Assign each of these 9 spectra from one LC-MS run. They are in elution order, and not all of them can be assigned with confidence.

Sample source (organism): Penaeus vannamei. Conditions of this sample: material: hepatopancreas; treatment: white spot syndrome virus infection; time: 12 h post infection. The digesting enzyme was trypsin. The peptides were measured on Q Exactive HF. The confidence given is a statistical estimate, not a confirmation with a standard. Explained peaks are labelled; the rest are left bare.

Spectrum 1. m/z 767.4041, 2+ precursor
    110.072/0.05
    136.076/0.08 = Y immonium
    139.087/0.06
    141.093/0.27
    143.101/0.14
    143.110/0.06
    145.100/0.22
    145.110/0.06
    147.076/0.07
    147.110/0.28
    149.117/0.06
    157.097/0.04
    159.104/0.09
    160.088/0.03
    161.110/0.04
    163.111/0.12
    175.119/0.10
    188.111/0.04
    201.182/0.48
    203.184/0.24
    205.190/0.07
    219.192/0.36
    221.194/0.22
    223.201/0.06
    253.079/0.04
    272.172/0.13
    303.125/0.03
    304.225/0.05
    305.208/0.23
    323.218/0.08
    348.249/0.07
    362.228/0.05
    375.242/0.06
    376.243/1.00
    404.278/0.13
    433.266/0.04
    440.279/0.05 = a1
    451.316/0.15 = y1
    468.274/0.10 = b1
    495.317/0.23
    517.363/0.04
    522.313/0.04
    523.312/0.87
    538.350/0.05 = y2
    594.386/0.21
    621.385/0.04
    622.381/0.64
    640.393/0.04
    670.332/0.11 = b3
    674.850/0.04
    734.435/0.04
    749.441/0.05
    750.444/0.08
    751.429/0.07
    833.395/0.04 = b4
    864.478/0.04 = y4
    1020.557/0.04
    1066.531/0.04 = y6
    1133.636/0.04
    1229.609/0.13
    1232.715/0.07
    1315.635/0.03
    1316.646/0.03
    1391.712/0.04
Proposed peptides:
1. [iTRAQ8plex]-YSDYYSK[iTRAQ8plex] [0.55]

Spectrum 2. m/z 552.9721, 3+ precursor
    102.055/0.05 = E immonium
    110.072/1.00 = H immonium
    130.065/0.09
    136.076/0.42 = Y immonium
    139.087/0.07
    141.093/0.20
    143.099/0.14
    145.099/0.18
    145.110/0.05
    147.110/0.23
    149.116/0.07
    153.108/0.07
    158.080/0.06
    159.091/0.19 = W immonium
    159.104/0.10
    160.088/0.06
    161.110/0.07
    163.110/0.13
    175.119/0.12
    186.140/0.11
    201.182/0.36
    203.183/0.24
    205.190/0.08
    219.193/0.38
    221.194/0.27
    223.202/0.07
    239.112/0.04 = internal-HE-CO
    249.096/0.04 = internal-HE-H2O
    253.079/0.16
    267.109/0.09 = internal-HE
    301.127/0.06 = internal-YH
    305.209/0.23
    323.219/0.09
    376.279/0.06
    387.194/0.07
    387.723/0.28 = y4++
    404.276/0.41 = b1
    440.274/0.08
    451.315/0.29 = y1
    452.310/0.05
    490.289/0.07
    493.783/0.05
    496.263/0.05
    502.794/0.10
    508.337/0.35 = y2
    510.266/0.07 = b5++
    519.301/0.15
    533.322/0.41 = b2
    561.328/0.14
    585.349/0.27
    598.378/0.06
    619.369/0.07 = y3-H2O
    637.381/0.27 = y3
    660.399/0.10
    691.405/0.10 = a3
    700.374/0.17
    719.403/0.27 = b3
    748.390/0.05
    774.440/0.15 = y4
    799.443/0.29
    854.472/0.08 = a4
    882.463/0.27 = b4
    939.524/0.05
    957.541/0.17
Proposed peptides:
1. [iTRAQ8plex]-VEWYHEGK[iTRAQ8plex] picked at isotope +1 [0.99]
Matched intensity: 47%; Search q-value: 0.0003; Protein match: I-connectin (C7M84_016129, A0A3R7NSY1); Protein positions: 2202-2209

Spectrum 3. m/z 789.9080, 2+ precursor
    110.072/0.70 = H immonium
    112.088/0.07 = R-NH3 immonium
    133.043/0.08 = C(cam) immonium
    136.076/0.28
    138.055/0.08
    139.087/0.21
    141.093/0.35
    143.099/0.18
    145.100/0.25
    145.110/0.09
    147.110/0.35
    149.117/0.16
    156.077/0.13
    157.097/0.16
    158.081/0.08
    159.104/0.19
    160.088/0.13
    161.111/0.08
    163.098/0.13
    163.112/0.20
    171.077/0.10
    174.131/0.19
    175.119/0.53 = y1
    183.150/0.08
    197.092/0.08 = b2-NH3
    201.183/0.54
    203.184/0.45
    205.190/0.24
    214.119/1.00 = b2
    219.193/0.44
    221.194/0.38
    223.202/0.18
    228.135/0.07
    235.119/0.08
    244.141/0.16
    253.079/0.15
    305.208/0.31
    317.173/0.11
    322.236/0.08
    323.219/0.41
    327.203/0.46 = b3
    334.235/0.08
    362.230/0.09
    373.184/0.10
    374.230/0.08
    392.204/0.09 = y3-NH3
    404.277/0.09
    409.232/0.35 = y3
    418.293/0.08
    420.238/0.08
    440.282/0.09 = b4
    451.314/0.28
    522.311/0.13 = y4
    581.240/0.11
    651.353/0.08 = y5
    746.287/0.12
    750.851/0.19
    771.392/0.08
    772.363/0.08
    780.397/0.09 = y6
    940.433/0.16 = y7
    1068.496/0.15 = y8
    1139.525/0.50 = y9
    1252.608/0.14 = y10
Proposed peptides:
1. VNLIAQC[Carbamidomethyl]EELPHR [0.99]
Matched intensity: 36%; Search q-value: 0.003

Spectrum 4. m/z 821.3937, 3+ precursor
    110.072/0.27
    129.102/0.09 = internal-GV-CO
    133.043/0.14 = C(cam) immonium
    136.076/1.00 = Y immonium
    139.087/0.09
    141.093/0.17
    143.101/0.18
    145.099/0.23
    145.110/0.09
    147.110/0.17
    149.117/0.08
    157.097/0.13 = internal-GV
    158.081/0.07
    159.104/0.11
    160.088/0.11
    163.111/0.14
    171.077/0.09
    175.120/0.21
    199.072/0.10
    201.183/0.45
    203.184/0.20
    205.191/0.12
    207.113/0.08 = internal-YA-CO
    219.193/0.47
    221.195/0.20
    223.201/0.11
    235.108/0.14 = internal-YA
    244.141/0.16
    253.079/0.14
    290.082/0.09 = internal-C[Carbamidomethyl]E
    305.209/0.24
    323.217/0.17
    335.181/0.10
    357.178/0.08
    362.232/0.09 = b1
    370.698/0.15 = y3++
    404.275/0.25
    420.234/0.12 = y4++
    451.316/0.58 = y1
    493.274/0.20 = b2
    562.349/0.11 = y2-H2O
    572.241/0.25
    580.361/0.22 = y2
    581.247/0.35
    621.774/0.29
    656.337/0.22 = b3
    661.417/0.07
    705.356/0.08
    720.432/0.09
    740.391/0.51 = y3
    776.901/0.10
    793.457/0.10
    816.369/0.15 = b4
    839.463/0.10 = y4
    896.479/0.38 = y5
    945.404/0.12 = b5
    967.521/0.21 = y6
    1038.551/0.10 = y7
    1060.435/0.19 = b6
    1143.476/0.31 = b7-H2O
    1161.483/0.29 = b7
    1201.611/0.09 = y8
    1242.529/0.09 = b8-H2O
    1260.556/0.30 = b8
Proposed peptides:
1. [iTRAQ8plex]-GMYC[Carbamidomethyl]EDTVYAAGVC[Carbamidomethyl]EK[iTRAQ8plex] picked at isotope +1 [0.99]
Matched intensity: 50%; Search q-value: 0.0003; Protein match: Integrin beta 6 (C7M84_005784, A0A423TGV2); Protein positions: 324-339

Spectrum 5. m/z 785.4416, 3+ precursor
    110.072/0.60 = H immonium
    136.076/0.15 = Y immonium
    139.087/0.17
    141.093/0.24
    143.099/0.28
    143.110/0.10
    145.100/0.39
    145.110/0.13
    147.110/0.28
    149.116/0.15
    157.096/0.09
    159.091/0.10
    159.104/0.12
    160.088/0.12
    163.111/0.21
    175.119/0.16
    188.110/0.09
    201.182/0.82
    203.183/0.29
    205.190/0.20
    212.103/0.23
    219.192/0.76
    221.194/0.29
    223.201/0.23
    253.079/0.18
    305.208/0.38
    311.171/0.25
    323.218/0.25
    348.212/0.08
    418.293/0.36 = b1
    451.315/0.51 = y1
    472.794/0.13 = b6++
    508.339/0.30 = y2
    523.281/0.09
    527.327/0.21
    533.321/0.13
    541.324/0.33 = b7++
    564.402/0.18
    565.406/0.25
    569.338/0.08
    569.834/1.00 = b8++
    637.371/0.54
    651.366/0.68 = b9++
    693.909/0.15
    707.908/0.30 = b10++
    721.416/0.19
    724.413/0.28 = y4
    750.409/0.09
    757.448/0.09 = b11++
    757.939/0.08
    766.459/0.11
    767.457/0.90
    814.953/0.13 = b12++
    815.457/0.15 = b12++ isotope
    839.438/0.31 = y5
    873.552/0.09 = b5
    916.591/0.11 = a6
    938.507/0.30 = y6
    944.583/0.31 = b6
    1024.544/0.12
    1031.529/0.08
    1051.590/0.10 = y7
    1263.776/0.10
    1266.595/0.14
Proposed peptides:
1. [iTRAQ8plex]-IRDAIAHGYIVDSEGK[iTRAQ8plex] picked at isotope +2 [0.98]
Matched intensity: 38%; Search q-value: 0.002

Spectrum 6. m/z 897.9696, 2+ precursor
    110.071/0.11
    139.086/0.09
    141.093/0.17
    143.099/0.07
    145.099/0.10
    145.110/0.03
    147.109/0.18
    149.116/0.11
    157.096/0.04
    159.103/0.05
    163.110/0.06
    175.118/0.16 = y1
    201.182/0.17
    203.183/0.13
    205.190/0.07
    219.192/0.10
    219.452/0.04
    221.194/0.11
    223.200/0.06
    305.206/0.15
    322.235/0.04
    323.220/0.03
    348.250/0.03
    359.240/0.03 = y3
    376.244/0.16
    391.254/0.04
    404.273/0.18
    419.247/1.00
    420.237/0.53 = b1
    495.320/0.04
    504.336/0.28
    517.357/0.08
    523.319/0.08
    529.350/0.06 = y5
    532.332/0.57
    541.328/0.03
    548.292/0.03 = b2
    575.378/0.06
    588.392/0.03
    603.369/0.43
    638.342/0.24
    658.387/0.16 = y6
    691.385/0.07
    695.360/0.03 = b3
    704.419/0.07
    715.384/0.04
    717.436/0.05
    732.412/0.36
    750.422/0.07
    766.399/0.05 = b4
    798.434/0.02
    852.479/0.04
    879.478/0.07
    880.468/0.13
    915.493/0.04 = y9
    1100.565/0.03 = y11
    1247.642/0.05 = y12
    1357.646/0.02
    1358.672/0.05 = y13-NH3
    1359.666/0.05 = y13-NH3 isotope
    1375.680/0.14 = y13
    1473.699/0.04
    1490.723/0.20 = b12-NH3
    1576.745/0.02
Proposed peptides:
1. [iTRAQ8plex]-N[Deamidated]QFANAADEAVAIR [0.98]
Matched intensity: 21%; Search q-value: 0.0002

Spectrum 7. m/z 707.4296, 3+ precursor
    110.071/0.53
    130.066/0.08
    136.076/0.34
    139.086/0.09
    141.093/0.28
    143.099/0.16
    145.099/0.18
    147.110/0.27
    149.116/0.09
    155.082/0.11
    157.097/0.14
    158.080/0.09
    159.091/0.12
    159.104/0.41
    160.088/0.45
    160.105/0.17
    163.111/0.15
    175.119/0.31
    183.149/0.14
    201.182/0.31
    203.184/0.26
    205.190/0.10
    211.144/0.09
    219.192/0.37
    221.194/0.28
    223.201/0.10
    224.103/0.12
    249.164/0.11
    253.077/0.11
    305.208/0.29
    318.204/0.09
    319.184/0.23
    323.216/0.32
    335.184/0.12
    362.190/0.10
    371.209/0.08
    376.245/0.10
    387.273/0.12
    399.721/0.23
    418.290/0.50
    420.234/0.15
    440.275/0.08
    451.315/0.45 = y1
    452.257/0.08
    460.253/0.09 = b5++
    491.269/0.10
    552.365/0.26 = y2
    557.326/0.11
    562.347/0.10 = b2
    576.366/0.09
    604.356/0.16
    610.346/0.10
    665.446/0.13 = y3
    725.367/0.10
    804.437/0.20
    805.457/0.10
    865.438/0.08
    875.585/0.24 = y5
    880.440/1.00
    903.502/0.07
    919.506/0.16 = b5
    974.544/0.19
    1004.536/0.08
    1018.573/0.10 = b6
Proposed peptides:
1. K[iTRAQ8plex]ELEDVVQPIITK[iTRAQ8plex] [0.85]
Matched intensity: 12%; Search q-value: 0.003

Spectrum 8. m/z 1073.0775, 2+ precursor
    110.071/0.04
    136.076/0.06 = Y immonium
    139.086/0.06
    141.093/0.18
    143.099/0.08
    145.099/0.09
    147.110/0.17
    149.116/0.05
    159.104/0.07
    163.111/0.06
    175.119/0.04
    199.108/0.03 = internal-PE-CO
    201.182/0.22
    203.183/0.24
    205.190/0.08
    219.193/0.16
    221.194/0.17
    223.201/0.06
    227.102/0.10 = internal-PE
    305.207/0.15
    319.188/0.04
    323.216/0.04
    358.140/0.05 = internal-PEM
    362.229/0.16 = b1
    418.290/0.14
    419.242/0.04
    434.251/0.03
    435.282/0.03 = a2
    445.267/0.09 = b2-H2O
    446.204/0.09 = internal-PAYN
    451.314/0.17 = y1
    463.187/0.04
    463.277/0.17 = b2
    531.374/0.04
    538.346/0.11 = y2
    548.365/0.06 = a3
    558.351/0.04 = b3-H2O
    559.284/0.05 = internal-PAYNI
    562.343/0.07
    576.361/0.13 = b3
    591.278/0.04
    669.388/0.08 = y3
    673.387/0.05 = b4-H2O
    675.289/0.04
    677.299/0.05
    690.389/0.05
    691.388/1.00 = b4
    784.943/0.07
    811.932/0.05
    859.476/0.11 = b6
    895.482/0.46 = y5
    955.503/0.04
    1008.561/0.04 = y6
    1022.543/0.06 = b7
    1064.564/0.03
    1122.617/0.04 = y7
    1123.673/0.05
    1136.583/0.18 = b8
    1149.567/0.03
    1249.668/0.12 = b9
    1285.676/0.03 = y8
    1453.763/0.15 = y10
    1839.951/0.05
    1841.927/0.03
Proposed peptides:
1. [iTRAQ8plex]-GTIDPAYNIPEMSK[iTRAQ8plex] picked at isotope +1 [0.99]
Matched intensity: 56%; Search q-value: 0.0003

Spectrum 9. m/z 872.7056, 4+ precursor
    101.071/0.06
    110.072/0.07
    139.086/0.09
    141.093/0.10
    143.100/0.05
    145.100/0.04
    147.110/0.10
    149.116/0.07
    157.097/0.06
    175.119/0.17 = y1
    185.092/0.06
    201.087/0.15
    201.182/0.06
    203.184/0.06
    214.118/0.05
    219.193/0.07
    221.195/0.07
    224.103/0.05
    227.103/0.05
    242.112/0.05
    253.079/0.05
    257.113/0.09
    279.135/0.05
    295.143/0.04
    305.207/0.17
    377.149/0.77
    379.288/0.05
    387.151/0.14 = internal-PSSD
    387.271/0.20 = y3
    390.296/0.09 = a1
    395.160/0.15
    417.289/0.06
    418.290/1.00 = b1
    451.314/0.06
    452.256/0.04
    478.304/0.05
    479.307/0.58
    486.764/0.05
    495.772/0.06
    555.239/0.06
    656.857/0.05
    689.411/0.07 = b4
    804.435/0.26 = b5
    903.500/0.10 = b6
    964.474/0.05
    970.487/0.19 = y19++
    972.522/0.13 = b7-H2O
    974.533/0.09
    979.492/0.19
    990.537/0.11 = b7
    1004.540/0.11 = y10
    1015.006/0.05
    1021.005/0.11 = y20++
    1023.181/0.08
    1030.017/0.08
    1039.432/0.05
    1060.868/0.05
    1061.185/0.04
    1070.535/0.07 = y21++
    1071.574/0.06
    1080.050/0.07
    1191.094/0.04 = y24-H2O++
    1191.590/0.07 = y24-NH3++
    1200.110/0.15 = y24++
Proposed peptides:
1. [iTRAQ8plex]-LPSSDVSVGTTVTPTGWGRPS[Dehydrated]DSASGISDVLR [0.10]
2. [iTRAQ8plex]-LPSSDVSVGTTVTPT[Dehydrated]GWGRPSDSASGISDVLR [0.05]
3. [iTRAQ8plex]-LPSSDVSVGTTVT[Dehydrated]PTGWGRPSDSASGISDVLR [0.05]
4. [iTRAQ8plex]-LPSSDVSVGTTVTPTGWGRPSD[Dehydrated]SASGISDVLR [0.05]